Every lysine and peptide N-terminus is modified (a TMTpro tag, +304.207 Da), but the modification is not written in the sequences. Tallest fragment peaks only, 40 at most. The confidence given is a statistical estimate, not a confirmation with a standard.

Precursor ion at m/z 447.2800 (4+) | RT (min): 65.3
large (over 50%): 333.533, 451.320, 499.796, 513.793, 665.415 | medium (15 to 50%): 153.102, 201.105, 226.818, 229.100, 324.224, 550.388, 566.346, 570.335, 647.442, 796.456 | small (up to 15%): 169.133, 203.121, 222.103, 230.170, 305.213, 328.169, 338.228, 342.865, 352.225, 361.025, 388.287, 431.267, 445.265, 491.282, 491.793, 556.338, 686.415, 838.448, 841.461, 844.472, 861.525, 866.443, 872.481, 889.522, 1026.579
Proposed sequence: IREWHLPVK [very high, 99%]
PTMs: only the fixed ones; Precursor error: -0.1 ppm; Explained intensity: 42%; Protein match: Translation initiation factor IF-2 (infB, Q6MMS6); Protein positions: 24-32; Stretches of unproven order: I1-E3
Fragment ions: whole tag 305.213 | y3^2 324.224 | b5^3 342.865 | b3^2 352.225 | b4^2 445.265 | y1 451.320 | b5^2 513.793 | y2 550.388 | b6^2 570.335 | y3 647.442 | b3-NH3 686.415 | a4 861.525 | b4 889.522 | b5 1026.579

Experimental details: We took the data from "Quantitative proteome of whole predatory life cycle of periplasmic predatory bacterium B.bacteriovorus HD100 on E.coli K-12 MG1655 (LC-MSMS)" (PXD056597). The sample comes from Bdellovibrio bacteriovorus HD100. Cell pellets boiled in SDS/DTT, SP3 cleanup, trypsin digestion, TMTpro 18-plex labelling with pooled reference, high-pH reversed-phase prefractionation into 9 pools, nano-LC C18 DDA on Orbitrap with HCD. Conditions of this sample: strain: HD100 and K-12 MG1655; material: cell pellet; genotype: wild type; medium: Ca/HEPES buffer. The proteins had been digested by trypsin. Mass spectrometer: Orbitrap Fusion Lumos.